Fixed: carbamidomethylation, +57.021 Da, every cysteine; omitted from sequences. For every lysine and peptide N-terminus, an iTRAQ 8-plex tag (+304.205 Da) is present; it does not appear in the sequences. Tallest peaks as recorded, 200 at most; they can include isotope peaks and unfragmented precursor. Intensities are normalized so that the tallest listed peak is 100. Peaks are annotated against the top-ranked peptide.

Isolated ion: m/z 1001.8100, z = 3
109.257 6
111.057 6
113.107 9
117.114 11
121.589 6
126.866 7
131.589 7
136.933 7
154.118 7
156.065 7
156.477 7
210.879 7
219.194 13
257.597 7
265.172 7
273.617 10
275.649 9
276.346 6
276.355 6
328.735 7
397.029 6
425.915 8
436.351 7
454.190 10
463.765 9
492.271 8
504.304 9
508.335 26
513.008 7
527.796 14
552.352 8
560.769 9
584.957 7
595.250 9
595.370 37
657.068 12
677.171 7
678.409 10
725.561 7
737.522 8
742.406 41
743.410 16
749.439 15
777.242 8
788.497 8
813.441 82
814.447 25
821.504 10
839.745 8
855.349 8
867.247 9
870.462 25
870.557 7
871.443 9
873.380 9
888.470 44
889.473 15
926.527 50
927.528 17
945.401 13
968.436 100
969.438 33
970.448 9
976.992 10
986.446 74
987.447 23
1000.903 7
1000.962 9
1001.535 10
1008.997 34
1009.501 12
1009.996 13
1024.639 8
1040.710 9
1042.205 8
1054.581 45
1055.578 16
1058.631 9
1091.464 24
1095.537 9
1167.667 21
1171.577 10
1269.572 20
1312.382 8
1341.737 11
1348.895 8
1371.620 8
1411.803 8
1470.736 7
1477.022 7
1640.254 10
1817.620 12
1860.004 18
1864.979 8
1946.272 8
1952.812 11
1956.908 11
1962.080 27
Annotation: no ion series assigned
Best hit: unknown

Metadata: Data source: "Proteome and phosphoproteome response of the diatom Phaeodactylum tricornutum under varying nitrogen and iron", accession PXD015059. Species sampled: Phaeodactylum tricornutum. Experimental condition: material: cells; fraction: fraction 2. The data come from LTQ Orbitrap Velos.